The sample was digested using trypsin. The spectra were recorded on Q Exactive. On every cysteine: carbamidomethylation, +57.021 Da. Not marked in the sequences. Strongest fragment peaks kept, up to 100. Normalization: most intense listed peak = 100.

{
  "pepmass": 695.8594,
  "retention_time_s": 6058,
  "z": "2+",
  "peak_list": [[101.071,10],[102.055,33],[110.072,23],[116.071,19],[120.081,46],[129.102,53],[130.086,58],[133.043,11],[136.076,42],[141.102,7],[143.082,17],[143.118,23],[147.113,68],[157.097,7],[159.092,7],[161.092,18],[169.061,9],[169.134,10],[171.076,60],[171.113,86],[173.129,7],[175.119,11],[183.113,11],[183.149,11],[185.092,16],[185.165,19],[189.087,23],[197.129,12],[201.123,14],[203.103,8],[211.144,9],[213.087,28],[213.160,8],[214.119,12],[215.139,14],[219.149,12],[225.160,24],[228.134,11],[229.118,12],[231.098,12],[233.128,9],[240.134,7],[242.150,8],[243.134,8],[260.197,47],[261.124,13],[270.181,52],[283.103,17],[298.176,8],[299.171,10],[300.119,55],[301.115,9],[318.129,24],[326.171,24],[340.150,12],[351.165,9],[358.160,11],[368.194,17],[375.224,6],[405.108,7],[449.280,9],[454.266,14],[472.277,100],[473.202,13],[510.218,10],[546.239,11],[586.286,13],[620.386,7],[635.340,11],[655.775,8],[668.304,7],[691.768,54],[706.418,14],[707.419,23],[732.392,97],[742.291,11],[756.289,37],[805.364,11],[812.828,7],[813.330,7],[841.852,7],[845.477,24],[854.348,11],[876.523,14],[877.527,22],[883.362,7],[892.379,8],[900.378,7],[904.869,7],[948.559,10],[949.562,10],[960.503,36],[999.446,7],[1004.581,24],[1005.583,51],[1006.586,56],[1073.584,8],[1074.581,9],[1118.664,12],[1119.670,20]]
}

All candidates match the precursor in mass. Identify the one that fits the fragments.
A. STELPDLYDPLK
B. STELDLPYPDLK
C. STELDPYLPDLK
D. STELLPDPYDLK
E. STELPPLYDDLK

The answer is B. Matched b and y ions stand at 8 for A, 12 for B, 10 for C, 8 for D and 7 for E.

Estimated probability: 99%
Peaks accounted for:
E immonium	102.055
y1-H2O	129.102
y1-NH3	130.086
Y immonium	136.076
y1	147.113
a2	161.092
b2-H2O	171.076
b2	189.087
y2	260.197
b3-H2O	300.119
b3	318.129
DLP internal	326.171
ELD-H2O internal	340.150
ELD internal	358.160
y3	375.224
y4-H2O	454.266
y4	472.277
PYPD internal	473.202
b5	546.239
PYPDL internal	586.286
y5	635.340
y6	732.392
y7	845.477
y8	960.503
y9	1073.584
y9 iso1	1074.581